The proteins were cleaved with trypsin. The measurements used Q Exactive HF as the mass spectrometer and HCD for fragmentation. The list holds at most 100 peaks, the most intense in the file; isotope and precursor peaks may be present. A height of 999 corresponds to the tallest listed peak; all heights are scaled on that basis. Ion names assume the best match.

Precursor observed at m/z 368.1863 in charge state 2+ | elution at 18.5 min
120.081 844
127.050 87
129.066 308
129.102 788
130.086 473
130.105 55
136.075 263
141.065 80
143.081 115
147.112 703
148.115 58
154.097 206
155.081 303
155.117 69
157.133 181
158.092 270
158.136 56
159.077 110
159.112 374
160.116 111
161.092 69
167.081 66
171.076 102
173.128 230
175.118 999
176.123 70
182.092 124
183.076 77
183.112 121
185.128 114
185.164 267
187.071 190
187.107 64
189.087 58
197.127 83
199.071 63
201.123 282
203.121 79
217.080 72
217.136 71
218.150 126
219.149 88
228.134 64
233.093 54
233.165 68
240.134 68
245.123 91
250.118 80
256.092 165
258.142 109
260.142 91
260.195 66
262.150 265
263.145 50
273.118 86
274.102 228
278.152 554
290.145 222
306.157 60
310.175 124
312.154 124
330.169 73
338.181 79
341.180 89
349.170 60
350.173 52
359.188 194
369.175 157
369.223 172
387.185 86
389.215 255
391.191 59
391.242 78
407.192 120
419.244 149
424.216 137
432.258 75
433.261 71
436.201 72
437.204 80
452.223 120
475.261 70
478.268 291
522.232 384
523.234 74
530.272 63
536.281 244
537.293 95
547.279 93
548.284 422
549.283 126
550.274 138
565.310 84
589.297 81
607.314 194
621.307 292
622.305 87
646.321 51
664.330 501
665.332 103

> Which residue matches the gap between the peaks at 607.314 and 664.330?
A residue mass of 57.021, that of glycine (G), matches the observed gap of 57.016.

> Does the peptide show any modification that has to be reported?
None to report.

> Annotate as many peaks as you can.
mz,ion
147.11,y1
278.15,y2
478.27,y4
607.31,y5
664.33,y6
129.07,b2
129.10,y1-18
130.09,y1-17
260.14,y2-18
589.30,y5-18
646.32,y6-18
256.09,GES-18 internal
274.10,GES internal
387.19,GESL internal
130.11,y1-18 isotope
148.12,y1 isotope
665.33,y6 isotope

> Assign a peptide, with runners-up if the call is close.
AGESLMK (very high)

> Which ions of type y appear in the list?
y1, y2, y4, y5 and y6.

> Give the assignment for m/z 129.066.
What appears at m/z 129.066 is b2, namely the first 2 residues (AG), charge 1+.

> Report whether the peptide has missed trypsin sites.
Missed cleavages: none.

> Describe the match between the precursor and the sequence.
Using the theoretical m/z of 368.1889, one obtains an error of -7.1 ppm.